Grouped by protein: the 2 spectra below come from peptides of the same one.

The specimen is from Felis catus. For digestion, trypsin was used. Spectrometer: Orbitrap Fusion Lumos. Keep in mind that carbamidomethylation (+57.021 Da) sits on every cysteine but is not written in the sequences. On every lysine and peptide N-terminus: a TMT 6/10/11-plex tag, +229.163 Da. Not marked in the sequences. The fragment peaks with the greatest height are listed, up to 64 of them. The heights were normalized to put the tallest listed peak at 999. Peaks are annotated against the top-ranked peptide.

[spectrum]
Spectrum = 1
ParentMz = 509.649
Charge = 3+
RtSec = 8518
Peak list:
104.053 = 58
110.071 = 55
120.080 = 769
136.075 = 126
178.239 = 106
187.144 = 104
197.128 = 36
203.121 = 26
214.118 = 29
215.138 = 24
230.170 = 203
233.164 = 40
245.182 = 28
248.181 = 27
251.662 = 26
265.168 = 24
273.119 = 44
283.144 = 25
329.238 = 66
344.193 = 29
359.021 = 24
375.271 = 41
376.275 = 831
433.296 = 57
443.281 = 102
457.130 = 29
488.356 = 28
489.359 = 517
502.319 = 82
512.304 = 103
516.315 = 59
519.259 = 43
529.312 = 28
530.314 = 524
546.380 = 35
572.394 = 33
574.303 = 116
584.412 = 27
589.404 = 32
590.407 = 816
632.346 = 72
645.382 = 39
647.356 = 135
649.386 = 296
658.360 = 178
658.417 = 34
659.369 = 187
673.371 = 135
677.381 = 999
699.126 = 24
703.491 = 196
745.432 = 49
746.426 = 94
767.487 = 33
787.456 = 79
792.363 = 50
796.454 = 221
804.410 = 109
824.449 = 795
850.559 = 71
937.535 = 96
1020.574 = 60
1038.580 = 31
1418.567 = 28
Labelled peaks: imm F = 120.080 | int IT-CO = 187.144 | int IT-H2O = 197.128 | int IT = 215.138 | tag ion = 230.170 | y2 2+ = 245.182 | b1 = 329.238 | y1 = 376.275 | b2 = 443.281 | y2 = 489.359 | a3 = 502.319 | b3-H2O = 512.304 | b3 = 530.314 | y3-H2O = 572.394 | y3 = 590.407 | a4 = 649.386 | b4-H2O = 659.369 | b4 = 677.381 | y4 = 703.491 | a5 = 796.454 | b5 = 824.449 | y5 = 850.559 | b6 = 937.535 | b7-H2O = 1020.574 | b7 = 1038.580
Ranking: {"VNSFFITLK": "99%"}

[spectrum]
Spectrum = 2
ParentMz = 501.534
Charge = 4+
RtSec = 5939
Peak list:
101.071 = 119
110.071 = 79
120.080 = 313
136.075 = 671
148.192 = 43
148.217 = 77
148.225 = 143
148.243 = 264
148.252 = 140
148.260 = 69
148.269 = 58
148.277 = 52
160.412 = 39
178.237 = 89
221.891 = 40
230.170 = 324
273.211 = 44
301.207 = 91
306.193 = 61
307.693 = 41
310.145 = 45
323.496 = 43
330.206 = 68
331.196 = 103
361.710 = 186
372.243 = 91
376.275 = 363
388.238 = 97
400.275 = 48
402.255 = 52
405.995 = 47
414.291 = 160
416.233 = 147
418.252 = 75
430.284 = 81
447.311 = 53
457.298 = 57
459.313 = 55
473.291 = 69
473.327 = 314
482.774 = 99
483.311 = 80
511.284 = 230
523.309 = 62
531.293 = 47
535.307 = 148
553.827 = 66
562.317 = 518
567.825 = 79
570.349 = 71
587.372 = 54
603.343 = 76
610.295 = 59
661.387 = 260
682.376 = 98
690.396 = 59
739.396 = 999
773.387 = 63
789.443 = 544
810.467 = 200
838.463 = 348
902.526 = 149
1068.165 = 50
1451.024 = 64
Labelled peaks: imm Q = 101.071 | imm H = 110.071 | imm F = 120.080 | tag ion = 230.170 | b4 2+ = 361.710 | y1 = 376.275 | b5 2+ = 418.252 | b2 = 457.298 | y2-CH4SO = 459.313 | b6 2+ = 482.774 | b7 2+ = 511.284 | y2 = 523.309 | b8 2+ = 567.825 | y3-CH4SO = 587.372 | b9 2+ = 603.343
Ranking: {"LNHQLEGLAFQM(+15.99)K": "99%"}

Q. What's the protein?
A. Apolipoprotein A-IV (APOA4, M3W955).

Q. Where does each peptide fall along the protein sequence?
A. LNHQLEGLAFQMK (234-246), VNSFFITLK (351-359).

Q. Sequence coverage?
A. In residues: 22 of 382, or 6%.